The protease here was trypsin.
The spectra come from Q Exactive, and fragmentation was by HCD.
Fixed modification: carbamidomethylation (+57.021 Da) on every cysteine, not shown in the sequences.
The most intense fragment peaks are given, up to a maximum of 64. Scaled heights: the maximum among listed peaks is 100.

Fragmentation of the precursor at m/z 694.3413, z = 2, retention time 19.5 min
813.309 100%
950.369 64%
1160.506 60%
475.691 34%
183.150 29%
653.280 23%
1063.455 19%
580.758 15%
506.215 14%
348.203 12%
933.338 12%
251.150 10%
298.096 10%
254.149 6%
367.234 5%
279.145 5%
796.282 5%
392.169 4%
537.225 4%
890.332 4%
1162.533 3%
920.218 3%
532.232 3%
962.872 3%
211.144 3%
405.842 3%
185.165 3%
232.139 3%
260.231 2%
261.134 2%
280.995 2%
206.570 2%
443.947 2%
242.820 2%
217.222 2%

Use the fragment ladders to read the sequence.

Precursor m/z 694.3413 at 2+ works out to 1386.668 Da neutral mass.

y ions, from the C-terminus, starting at water plus a proton (19.018):
y2 232.139: +213.121 = a gap, perhaps G + R, or N + V
y3 392.169: +160.030 = C(+57.02)
y4 506.215: +114.046 = N
y5 653.280: +147.065 = F
y6 813.309: +160.029 = C(+57.02)
y7 950.369: +137.060 = H
y8 1063.455: +113.086 = L/I
y9 1160.506: +97.051 = P
Beyond the last y ion, up to the whole peptide (MH+): 227.17 = a gap, perhaps K + V

Partial sequence: [gap 227.17]PLHCFNC[gap 213.121]. Each L may be isoleucine.

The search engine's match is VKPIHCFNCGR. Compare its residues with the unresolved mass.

The gap of 227.17 is VK, calculated 227.163.
The gap of 213.121 is GR, calculated 213.123.
Peptide mass: 1386.665 Da (calculated).

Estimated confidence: 99%
Annotated peaks: 813.31: y6, 950.37: y7, 1160.51: y9, 475.69: y7^2, 653.28: y5, 1063.46: y8, 580.76: y9^2, 506.22: y4, 348.20: internal PIH, 933.34: y7-NH3, 251.15: internal IH, 298.10: internal HC, 796.28: y6-NH3, 392.17: y3, 532.23: y8^2, 211.14: b2-NH3, 232.14: y2